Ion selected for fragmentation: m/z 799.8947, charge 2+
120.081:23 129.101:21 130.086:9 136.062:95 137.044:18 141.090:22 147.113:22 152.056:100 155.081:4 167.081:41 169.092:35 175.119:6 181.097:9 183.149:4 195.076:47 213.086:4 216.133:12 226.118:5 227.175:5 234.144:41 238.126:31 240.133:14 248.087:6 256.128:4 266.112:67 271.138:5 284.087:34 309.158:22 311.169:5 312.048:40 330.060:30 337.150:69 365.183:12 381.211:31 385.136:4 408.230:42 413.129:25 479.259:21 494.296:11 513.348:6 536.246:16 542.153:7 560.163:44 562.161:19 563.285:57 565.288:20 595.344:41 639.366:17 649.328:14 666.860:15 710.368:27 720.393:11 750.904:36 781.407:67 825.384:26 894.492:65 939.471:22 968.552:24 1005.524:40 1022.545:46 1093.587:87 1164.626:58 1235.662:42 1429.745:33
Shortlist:
1. VS(ph)PAAAQLADTLFSK - very strong, 99%
PTMs: phosphorylation on S2
Precursor mass error: -0.3 ppm
Explained intensity: 40%
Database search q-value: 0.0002
Protein match: Histone-lysine N-methyltransferase 2D (KMT2D, O14686)
Residues: 4358-4372
Organism: Homo sapiens
Residues the ladder does not order: V1-S2
Peak annotations: y1 +K (147.113); y2 +S (234.144); y3 +F (381.211); y4 +L (494.296); y5 +T (595.344); y6 +D (710.368); y7 +A (781.407); y8 +L (894.492); y9 +Q (1022.545); y10 +A (1093.587); y11 +A (1164.626); y12 +A (1235.662); y13++ +P (666.860); y1-H2O (129.101); y1-NH3 (130.086); y2-H2O (216.133); y9-NH3 (1005.524); b6-H3PO4 (479.259); precursor-H3PO4++ (750.904); internal PAA (240.133); internal AAQ (271.138); internal PAAA (311.169); F immonium (120.081)

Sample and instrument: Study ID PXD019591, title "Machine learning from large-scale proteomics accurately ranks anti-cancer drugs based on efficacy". Sample source (organism): Homo sapiens. Experimental condition: material: cancer cell line. Cleavage enzyme: trypsin. Source instrument: Q Exactive Plus.